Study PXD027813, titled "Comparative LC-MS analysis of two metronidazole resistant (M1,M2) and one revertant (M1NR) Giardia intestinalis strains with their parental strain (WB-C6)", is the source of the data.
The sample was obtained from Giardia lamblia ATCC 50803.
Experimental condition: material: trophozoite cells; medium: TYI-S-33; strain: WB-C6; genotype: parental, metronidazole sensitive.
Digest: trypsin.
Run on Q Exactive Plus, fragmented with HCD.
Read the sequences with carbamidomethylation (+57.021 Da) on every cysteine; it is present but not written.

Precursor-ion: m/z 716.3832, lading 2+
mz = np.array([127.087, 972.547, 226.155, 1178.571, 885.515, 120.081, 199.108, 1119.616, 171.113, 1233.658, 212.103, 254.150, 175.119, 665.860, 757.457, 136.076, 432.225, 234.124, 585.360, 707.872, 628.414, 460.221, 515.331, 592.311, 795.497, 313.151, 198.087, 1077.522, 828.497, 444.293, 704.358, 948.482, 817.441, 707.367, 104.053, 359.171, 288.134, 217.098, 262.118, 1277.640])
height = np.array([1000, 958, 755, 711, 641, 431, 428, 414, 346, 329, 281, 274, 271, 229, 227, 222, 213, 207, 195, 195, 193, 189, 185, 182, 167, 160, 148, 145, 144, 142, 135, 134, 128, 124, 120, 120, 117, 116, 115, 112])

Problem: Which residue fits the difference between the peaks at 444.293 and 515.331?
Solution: gap=71.038; residue=alanine (A); residue mass=71.037

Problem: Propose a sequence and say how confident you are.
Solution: TPNFSGAELAGLVR
Match probability: 0.99
Also possible: -

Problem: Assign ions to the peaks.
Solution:
972.547	y10
885.515	y9
120.081	imm(F)
199.108	b2
1119.616	y11
171.113	a2
1233.658	y12
212.103	int PN
175.119	y1
665.860	y13^2
757.457	y7
432.225	a4
234.124	int NF-28
707.872	p-17^2
628.414	y6
460.221	b4
515.331	y5
313.151	b3
828.497	y8
444.293	y4
359.171	int PNF
262.118	int NF

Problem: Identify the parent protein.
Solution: Vesicle-fusing ATPase (GL50803_00112681, A0A644F1R1, Giardia intestinalis), residues 461 to 474; the same sequence is also encoded elsewhere (other genes: 1).